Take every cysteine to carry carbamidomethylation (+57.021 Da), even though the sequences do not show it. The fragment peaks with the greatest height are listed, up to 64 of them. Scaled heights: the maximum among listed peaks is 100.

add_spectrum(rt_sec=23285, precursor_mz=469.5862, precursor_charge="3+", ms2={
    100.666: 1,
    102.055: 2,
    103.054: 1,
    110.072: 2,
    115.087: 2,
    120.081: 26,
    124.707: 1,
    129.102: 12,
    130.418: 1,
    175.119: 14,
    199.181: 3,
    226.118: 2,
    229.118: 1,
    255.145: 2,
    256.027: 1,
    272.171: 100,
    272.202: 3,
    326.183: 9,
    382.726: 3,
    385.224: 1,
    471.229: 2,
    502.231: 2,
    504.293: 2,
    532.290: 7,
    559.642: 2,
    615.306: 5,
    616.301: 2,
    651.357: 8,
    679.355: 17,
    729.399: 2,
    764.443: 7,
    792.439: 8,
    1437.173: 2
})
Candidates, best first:
1. VREFFLLDDPR 99%
Formula: C65H99N17O18; Precursor error: +1.0 ppm; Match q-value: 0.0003; Source protein: Non-specific serine/threonine protein kinase (TRIADDRAFT_27989, B3S191); Location: 81-91
Peak labels: imm E 102.055, b(2)-NH3^2+ 120.081, y(1) 175.119, int LD 229.118, y(2)-NH3 255.145, y(2) 272.171, b(3) 385.224, y(4) 502.231, a(4) 504.293, b(4) 532.290, y(5) 615.306, a(5) 651.357, b(5) 679.355, a(6) 764.443, b(6) 792.439

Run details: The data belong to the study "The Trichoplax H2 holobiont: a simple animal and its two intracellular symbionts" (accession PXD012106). Sample origin: Trichoplax sp. H2. Experimental condition: material: whole animals. Cleaved with trypsin. Run on Q Exactive, fragmented with HCD.